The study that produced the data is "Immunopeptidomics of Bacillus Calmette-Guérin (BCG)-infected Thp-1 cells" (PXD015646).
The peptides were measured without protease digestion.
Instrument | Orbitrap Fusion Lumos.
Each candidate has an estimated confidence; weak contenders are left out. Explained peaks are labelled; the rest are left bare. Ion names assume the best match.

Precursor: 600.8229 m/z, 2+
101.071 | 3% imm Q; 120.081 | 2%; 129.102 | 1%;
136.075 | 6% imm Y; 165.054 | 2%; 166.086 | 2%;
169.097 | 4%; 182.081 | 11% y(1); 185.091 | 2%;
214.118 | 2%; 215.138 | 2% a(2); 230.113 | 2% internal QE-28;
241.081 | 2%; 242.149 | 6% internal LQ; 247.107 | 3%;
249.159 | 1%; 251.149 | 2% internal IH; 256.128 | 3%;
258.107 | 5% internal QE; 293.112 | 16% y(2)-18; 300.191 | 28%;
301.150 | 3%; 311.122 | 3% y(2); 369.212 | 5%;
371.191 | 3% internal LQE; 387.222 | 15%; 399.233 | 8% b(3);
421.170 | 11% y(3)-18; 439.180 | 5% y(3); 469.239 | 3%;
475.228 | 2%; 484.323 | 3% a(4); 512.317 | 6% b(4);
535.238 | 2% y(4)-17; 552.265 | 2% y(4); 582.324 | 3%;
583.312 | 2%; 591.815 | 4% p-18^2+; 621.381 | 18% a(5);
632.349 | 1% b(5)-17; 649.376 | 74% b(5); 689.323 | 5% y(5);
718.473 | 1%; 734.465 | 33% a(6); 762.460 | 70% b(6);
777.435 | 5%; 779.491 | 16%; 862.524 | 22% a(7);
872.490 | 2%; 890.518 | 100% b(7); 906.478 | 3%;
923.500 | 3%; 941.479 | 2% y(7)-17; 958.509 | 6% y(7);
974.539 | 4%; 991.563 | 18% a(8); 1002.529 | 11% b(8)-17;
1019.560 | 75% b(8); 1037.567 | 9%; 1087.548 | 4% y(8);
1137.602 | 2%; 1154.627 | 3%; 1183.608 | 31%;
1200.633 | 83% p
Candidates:
* LERIHLQEY (confident)
Modified residues: none
Formula: C54H85N15O16
Calculated monoisotopic mass: 1199.6299 Da
Precursor error: +1.1 ppm
Intensity explained: 79%
Bond coverage: 8 of 8
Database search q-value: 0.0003
Protein match: SAM domain-containing protein SAMSN-1 (SAMSN1, Q9NSI8)
Residues: 250-258
Observed mass: 1199.631 Da
Order not shown by the fragments: none